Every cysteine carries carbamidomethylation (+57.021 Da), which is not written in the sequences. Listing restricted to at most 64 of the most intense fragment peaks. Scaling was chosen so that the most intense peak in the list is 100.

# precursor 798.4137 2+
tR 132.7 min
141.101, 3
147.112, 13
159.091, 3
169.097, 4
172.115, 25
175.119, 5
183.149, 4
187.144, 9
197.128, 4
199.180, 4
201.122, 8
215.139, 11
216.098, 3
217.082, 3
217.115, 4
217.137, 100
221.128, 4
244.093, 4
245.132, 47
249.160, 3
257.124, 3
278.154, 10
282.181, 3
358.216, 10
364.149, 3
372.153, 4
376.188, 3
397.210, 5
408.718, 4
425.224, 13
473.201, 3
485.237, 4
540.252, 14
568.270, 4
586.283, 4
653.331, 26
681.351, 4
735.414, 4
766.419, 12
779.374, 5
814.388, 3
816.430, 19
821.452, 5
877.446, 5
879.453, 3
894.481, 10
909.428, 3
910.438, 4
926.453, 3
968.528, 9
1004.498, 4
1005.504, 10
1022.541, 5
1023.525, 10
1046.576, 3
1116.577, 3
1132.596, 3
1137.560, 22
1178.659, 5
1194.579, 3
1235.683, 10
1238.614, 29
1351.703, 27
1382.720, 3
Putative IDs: {"MILTDQQILDFMK": "99%"}
PTMs: none; Calculated mass: 1594.8099 Da; Matched intensity: 68%; Cleavages seen: 11 of 12; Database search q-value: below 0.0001; From protein: dCTP deaminase (B9G79_07150, A0A1Z3N7C0); Location: 1-13; Species: Bdellovibrio bacteriovorus
What each peak is:
141.101, 3 = ?
147.112, 13 = y(1)
159.091, 3 = ?
169.097, 4 = ?
172.115, 25 = ?
175.119, 5 = ?
183.149, 4 = ?
187.144, 9 = internal LT-CO
197.128, 4 = internal LT-H2O
199.180, 4 = ?
201.122, 8 = ?
215.139, 11 = internal LT
216.098, 3 = internal DQ-CO
217.082, 3 = internal TD
217.115, 4 = ?
217.137, 100 = a(2)
221.128, 4 = ?
244.093, 4 = internal DQ
245.132, 47 = b(2)
249.160, 3 = ?
257.124, 3 = internal QQ
278.154, 10 = y(2)
282.181, 3 = ?
358.216, 10 = b(3)
364.149, 3 = ?
372.153, 4 = internal DQQ
376.188, 3 = internal LDF
397.210, 5 = ?
408.718, 4 = ?
425.224, 13 = y(3)
473.201, 3 = internal TDQQ
485.237, 4 = internal DQQI
540.252, 14 = y(4)
568.270, 4 = ?
586.283, 4 = ?
653.331, 26 = y(5)
681.351, 4 = ?
735.414, 4 = ?
766.419, 12 = y(6)
779.374, 5 = ?
814.388, 3 = ?
816.430, 19 = ?
821.452, 5 = ?
877.446, 5 = y(7)-NH3
879.453, 3 = ?
894.481, 10 = y(7)
909.428, 3 = ?
910.438, 4 = ?
926.453, 3 = b(8)-NH3
968.528, 9 = ?
1004.498, 4 = ?
1005.504, 10 = y(8)-NH3
1022.541, 5 = y(8)
1023.525, 10 = ?
1046.576, 3 = ?
1116.577, 3 = ?
1132.596, 3 = ?
1137.560, 22 = y(9)
1178.659, 5 = ?
1194.579, 3 = ?
1235.683, 10 = ?
1238.614, 29 = y(10)
1351.703, 27 = y(11)
1382.720, 3 = ?

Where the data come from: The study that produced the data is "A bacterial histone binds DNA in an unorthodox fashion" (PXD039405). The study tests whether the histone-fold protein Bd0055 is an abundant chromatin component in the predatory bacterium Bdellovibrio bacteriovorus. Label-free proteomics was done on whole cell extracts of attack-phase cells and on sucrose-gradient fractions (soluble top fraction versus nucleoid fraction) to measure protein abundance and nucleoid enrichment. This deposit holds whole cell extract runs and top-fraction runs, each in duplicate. The enzyme used for digestion was trypsin. Fragmentation used: HCD.